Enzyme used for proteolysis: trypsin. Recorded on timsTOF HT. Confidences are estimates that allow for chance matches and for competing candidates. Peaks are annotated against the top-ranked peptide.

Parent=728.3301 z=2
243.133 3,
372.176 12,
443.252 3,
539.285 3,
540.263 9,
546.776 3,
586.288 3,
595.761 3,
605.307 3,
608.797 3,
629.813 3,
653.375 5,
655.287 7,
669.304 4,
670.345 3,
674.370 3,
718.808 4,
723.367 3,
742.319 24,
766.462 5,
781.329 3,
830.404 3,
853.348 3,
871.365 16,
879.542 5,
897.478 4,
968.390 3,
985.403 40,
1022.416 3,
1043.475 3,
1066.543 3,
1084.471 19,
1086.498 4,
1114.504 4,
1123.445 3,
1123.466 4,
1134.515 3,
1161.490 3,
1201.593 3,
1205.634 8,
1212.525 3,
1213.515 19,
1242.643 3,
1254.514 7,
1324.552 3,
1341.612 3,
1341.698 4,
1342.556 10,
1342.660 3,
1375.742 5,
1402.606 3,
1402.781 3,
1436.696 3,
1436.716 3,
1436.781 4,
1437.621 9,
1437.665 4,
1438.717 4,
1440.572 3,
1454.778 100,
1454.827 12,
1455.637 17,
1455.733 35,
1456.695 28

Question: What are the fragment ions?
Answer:
* 540.263 = y4
* 655.287 = y5
* 742.319 = y6
* 871.365 = y7
* 985.403 = y8
* 1084.471 = y9
* 1213.515 = y10
* 1342.556 = y11
* 243.133 = b2
* 372.176 = b3
* 853.348 = y7-H2O
* 1324.552 = y11-H2O
* 1455.637 = prec

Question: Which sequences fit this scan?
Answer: IEEVNESDMFSR (high)

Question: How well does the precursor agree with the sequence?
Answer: The computed m/z is 728.3247; the error is therefore +7.5 ppm.

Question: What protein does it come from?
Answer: Sugar kinase (D1631_14410, A0A3M7TIB9), residues 281 to 292 (not unique: other genes encoding it, 1).